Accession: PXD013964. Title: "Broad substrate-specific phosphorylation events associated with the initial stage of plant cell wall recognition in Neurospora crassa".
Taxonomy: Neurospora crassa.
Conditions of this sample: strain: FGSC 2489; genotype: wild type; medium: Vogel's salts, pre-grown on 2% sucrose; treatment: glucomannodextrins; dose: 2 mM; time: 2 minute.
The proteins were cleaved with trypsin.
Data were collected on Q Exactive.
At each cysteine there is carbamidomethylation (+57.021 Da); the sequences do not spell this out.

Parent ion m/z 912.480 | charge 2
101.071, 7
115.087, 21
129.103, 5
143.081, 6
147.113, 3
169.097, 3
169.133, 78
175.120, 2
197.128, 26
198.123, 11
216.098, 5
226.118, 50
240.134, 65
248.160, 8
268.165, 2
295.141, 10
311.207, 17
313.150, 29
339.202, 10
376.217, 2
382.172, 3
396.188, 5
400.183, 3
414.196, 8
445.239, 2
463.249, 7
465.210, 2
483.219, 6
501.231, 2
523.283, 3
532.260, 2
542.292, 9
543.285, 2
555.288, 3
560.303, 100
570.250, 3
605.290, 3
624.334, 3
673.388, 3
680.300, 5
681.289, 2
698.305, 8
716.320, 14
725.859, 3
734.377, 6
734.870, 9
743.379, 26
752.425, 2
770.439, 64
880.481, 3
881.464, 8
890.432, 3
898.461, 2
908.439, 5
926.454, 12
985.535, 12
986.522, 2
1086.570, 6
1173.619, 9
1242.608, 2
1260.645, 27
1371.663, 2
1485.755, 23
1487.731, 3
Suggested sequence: AAPVPQSSTSQPLPSQTK, probability 99%
Modifications: none; Molecular formula: C78H130N22O28; Intensity explained: 91%; Bond coverage: 15 of 17; Taxon: Neurospora crassa; Neutral mass: 1822.945 Da; Residues whose order the peaks leave open: P5-Q6
Labelled peaks: 101.071 is Q immonium; 115.087 is a2; 129.103 is y1-18; 143.081 is b2; 147.113 is y1; 169.097 is int AP; 169.133 is int PV-28; 197.128 is int PV; 198.123 is int PQ-28; 216.098 is int QS; 226.118 is int PQ; 240.134 is b3; 248.160 is y2; 268.165 is int APV; 295.141 is int PQS-18; 311.207 is a4; 313.150 is int PQS; 339.202 is b4; 376.217 is y3; 400.183 is int PQSS; 414.196 is int TSQP; 445.239 is y4-18; 463.249 is y4; 501.231 is int PQSST; 523.283 is int PLPSQ; 542.292 is y5-18; 560.303 is y5; 624.334 is int PLPSQT; 673.388 is y6; 734.377 is y14-18^2+; 734.870 is y14-17^2+; 743.379 is y14^2+; 752.425 is y7-18; 770.439 is y7; 880.481 is y8-18; 881.464 is y8-17; 898.461 is a10; 908.439 is b10-18; 926.454 is b10; 985.535 is y9; 1086.570 is y10; 1173.619 is y11; 1260.645 is y12; 1371.663 is y13-17; 1485.755 is y14